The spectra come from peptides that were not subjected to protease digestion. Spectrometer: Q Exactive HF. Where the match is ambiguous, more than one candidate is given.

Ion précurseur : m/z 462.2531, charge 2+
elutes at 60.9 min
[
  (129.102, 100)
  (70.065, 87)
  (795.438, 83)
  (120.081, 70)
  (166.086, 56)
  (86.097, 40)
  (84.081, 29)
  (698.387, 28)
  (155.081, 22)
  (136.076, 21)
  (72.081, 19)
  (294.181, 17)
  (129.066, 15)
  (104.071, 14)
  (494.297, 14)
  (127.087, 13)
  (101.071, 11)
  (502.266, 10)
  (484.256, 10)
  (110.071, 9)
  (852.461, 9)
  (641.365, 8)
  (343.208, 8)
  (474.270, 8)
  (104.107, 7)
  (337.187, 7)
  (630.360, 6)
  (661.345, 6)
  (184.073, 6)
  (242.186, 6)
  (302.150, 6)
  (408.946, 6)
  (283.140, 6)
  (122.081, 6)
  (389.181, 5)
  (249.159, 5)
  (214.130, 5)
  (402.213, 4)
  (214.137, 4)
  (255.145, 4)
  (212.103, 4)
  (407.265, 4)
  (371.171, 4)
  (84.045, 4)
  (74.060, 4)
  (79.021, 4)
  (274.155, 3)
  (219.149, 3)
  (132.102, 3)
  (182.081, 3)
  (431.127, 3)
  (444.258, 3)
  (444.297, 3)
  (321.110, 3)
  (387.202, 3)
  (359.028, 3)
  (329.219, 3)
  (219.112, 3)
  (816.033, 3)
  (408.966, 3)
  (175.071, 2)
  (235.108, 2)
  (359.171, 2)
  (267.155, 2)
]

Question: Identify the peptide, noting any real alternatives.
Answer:
- AGPGFSLKF: 99%

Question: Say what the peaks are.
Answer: imm P 70.065, imm K-NH3 84.081, imm L/I 86.097, a2 101.071, imm F 120.081, internal-GP-CO 127.087, b2 129.066, internal-GP 155.081, y1 166.086, internal-GPG 212.103, internal-FS 235.108, internal-LK 242.186, a4 255.145, b4 283.140, y2 294.181, internal-PGF 302.150, internal-SLK 329.219, internal-GPGF 359.171, internal-PGFS 389.181, y3 407.265, y4 494.297, internal-PGFSL 502.266, internal-PGFSLK 630.360, y5 641.365, y6 698.387, y7 795.438, y8 852.461

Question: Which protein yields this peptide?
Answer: Cyclin-dependent kinase 11A (CDK11A, Q9UQ88, Homo sapiens), residues 775 to 783 (other genes whose proteins hold it: 1).

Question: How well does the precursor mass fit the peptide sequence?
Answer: The error is +0.4 ppm relative to the theoretical m/z of 462.2529.

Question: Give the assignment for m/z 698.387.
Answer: m/z 698.387 corresponds to y6, i.e. the last 6 residues (GFSLKF), charge 1+.